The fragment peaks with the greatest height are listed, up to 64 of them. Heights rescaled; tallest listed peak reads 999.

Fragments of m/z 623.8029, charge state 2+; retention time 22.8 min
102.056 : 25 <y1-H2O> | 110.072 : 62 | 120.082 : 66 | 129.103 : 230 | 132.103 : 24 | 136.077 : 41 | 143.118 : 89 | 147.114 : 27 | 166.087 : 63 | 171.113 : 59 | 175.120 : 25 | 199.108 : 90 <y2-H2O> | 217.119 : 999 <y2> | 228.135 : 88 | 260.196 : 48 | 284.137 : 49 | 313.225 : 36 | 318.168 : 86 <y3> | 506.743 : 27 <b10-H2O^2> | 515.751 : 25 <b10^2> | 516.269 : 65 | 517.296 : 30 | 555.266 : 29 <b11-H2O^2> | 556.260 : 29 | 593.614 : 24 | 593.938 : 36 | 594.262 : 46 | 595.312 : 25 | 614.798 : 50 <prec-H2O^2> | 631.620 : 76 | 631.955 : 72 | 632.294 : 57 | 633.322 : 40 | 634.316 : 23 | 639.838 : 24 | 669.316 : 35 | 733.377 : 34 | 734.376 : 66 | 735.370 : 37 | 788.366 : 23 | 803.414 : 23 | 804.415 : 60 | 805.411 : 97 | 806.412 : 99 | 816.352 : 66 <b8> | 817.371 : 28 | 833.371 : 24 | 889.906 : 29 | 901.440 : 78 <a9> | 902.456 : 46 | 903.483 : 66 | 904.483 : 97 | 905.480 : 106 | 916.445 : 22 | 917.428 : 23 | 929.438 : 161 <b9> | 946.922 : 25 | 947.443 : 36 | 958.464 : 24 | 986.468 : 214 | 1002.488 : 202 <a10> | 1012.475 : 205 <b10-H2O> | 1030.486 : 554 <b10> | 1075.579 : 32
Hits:
1. GGPGMREMLTPT [0.75]

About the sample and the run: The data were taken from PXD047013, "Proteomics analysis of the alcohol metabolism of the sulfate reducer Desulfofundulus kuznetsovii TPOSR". Sample origin: Desulfofundulus sp. TPOSR. Sample details: strain: TPOSR (DSM 110707); genome: GCF_011393055.1; material: cells; treatment: methanol (20 mM) as electron donor; time: mid-exponential phase. The peptides come from proteins digested with trypsin. Acquisition details: instrument Orbitrap Exploris 480, fragmentation HCD.